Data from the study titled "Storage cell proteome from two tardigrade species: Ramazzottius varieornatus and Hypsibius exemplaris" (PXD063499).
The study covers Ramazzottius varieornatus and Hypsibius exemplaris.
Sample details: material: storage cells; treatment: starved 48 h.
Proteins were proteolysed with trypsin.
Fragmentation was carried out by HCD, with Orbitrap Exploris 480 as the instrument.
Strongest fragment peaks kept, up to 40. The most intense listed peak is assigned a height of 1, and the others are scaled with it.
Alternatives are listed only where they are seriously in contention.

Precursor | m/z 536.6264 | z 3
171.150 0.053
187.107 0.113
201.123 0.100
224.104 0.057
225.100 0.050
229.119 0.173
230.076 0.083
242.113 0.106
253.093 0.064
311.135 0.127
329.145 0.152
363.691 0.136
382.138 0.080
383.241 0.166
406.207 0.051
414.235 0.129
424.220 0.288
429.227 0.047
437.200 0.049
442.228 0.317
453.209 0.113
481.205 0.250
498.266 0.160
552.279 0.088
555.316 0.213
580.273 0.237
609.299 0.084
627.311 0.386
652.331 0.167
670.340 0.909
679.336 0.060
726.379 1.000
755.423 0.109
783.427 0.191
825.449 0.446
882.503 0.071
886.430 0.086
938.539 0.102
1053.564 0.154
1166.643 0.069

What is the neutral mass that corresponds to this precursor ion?
The expression (m/z − 1.00728) × 3 evaluates to 1606.857 Da.

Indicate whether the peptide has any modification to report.
No reportable modification.

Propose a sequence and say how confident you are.
PGSSIIDLVVEDHVK - 99%

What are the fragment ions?
383.241 → y3
498.266 → y4
627.311 → y5
726.379 → y6
363.691 → y6^2
825.449 → y7
938.539 → y8
1053.564 → y9
1166.643 → y10
242.113 → b3
329.145 → b4
442.228 → b5
555.316 → b6
670.340 → b7
783.427 → b8
882.503 → b9
609.299 → y5-H2O
224.104 → b3-H2O
311.135 → b4-H2O
424.220 → b5-H2O
652.331 → b7-H2O
414.235 → a5
201.123 → SI internal
225.100 → DH-CO internal
229.119 → ID internal
253.093 → DH internal
382.138 → EDH internal
481.205 → VEDH internal

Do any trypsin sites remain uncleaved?
There are none.